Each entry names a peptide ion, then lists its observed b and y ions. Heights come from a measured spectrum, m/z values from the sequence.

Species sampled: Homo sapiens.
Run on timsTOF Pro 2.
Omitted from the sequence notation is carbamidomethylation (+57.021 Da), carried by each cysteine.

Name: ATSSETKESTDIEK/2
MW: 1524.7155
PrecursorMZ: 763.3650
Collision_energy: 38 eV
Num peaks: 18
276.155 58 y(2)
389.239 51 y(3)
476.199 38 b(5)
504.266 37 y(4)
577.246 54 b(6)
605.314 30 y(5)
692.346 31 y(6)
705.341 38 b(7)
821.389 36 y(7)
834.384 37 b(8)
921.416 33 b(9)
949.484 100 y(8)
1050.531 39 y(9)
1137.491 37 b(11)
1179.574 28 y(10)
1250.575 49 b(12)
1266.606 18 y(11)
1454.686 8 y(13)

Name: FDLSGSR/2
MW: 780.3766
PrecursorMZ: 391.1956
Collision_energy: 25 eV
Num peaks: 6
262.151 25 y(2)
263.103 16 b(2)
319.172 47 y(3)
406.204 46 y(4)
519.289 100 y(5)
634.315 90 y(6)

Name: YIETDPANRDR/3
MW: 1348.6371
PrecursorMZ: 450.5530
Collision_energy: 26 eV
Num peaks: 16
277.155 8 b(2)
364.694 58 y(6)^2
406.197 5 b(3)
422.207 7 y(7)^2
472.731 28 y(8)^2
507.245 7 b(4)
537.252 100 y(9)^2
560.290 5 y(4)
593.794 36 y(10)^2
622.272 2 b(5)
631.327 1 y(5)
728.380 4 y(6)
790.362 4 b(7)
843.407 3 y(7)
944.454 7 y(8)
1073.497 6 y(9)

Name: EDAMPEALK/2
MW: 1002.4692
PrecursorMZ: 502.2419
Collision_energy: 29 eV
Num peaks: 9
245.077 21 b(2)
316.114 27 b(3)
331.234 55 y(3)
460.277 16 y(4)
544.207 11 b(5)
557.329 100 y(5)
688.370 58 y(6)
759.407 43 y(7)
874.434 37 y(8)

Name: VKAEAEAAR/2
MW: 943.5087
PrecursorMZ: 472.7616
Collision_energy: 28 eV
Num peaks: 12
228.171 19 b(2)
299.208 8 b(3)
317.193 12 y(3)
428.250 20 b(4)
446.236 3 y(4)
499.287 11 b(5)
517.273 46 y(5)
646.315 43 y(6)
699.367 18 b(7)
717.353 100 y(7)
770.404 6 b(8)
845.448 12 y(8)

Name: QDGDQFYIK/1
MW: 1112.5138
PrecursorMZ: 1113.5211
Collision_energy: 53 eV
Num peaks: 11
416.141 38 b(4)
423.260 15 y(3)
544.200 41 b(5)
570.329 63 y(4)
691.268 21 b(6)
698.387 100 y(5)
813.414 53 y(6)
854.332 56 b(7)
870.436 39 y(7)
967.416 33 b(8)
985.463 42 y(8)

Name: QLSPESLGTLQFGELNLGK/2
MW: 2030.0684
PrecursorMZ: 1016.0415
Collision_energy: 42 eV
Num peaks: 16
317.218 83 y(3)
329.182 77 b(3)
544.345 100 y(5)
555.277 34 b(5)
642.309 51 b(6)
673.388 47 y(6)
730.409 80 y(7)
755.393 96 b(7)
812.415 70 b(8)
877.478 66 y(8)
1005.536 51 y(9)
1026.547 36 b(10)
1154.605 70 b(11)
1219.668 73 y(11)
1276.690 47 y(12)
1358.695 37 b(13)

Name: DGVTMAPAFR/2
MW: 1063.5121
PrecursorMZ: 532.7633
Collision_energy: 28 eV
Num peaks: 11
272.124 19 b(3)
373.172 14 b(4)
393.224 15 y(3)
490.277 62 y(4)
504.212 6 b(5)
561.314 100 y(5)
575.249 12 b(6)
692.355 78 y(6)
793.403 97 y(7)
892.471 7 y(8)
949.492 18 y(9)

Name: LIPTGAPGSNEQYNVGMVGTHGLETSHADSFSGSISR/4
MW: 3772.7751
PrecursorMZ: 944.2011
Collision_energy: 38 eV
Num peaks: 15
425.276 71 b(4)
553.334 100 b(6)
625.792 16 y(12)^2
753.389 46 y(7)
840.421 63 y(8)
894.419 66 y(17)^2
944.943 85 y(18)^2
955.448 84 y(9)
973.454 94 y(19)^2
1022.988 35 y(20)^2
1026.485 54 y(10)
1117.019 68 y(22)^2
1166.553 84 y(23)^2
1305.106 51 y(25)^2
1369.135 40 y(26)^2

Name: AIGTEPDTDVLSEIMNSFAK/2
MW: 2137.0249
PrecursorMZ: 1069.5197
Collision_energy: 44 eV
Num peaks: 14
218.150 78 y(2)
343.198 81 b(4)
472.240 79 b(5)
684.320 41 b(7)
697.334 52 y(6)
785.368 38 b(8)
810.418 71 y(7)
900.395 82 b(9)
999.463 34 b(10)
1026.492 100 y(9)
1112.547 42 b(11)
1139.577 51 y(10)
1199.579 32 b(12)
1666.799 30 y(15)